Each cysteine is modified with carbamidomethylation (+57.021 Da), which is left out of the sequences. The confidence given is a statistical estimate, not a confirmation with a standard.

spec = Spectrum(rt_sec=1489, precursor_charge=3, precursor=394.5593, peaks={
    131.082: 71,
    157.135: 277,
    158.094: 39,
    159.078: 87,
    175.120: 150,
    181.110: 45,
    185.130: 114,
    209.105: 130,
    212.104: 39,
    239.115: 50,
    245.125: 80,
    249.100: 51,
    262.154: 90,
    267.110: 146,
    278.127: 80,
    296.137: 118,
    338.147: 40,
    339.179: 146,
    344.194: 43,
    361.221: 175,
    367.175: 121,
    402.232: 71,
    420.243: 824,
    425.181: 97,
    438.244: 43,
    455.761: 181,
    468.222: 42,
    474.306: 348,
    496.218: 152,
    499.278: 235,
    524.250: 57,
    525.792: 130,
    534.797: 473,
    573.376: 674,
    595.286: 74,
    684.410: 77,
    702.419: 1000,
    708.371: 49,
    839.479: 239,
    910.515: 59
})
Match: IASAHEVIVSR
Match confidence: high, 99%
Modified residues: none
Formula: C51H88N16O16
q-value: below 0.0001
Protein: Unconventional myosin-Va isoform X1 (LOC113499869, A0A7E5W6V9)
Residues: 385-395
Organism: Trichoplusia ni
Measured neutral mass: 1180.656 Da
Order not shown by the fragments: none
Assigned peaks: 131.082: int AS-CO, 157.135: a2, 158.094: y1-NH3, 159.078: int AS, 175.120: y1, 181.110: int AH-CO, 185.130: b2, 209.105: int AH, 239.115: int HE-CO, 245.125: y2-NH3, 249.100: int HE-H2O, 262.154: y2, 267.110: int HE, 278.127: int SAH-H2O, 296.137: int SAH, 338.147: int AHE, 344.194: y3-NH3, 361.221: y3, 367.175: int ASAH, 420.243: y7++, 425.181: int SAHE, 455.761: y8++, 474.306: y4, 499.278: y9++, 525.792: y10-H2O++, 534.797: y10++, 573.376: y5, 684.410: y6-H2O, 702.419: y6, 708.371: b7, 839.479: y7, 910.515: y8

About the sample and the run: The sample comes from Trichoplusia ni. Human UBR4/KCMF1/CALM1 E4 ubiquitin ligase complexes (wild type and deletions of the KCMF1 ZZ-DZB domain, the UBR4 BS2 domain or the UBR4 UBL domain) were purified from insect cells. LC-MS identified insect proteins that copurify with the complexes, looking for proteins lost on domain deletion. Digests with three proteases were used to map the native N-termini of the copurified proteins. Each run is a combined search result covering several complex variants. Sample conditions: strain: High Five cells; material: purified recombinant human UBR4/KCMF1/CALM1 complex with copurified insect proteins; extract: HisTrap affinity and size-exclusion purification. Proteolytic enzyme: trypsin. Tandem mass spectra were obtained on Orbitrap Exploris 480 by means of HCD fragmentation.